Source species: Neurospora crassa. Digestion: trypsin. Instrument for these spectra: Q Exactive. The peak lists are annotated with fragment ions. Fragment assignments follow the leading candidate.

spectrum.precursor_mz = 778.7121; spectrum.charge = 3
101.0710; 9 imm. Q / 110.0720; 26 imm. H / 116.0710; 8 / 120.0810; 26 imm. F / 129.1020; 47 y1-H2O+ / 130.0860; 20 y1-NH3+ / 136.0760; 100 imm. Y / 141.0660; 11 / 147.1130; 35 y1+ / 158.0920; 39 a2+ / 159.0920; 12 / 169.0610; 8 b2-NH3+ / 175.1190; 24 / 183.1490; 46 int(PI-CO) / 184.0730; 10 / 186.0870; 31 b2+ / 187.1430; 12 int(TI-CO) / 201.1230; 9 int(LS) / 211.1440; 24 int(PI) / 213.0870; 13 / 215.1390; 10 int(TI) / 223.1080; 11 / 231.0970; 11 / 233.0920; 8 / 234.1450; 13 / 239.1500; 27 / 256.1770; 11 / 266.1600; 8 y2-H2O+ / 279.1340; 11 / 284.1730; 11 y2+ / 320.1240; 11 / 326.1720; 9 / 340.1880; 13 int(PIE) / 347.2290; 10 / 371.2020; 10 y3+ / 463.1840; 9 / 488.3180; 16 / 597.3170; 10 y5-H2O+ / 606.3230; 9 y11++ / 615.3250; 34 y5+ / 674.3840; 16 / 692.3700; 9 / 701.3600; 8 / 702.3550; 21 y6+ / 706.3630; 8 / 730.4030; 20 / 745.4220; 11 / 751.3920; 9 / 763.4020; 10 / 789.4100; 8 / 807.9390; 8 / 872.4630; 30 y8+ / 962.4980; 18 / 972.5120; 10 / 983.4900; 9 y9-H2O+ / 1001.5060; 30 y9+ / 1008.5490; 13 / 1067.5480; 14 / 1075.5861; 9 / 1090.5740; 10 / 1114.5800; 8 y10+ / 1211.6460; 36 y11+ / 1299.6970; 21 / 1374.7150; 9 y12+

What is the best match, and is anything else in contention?
1. NASGGQGSSTIYPIEGLSPFSHK, probability 99%

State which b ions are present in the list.
b2.

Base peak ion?
At m/z 136.0760 the ion is imm. Y, which denotes the immonium ion of tyrosine.

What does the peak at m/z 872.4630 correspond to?
You are looking at y8+ at m/z 872.4630, which corresponds to the last 8 residues (GLSPFSHK), charge 1+.

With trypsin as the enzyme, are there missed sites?
It has none.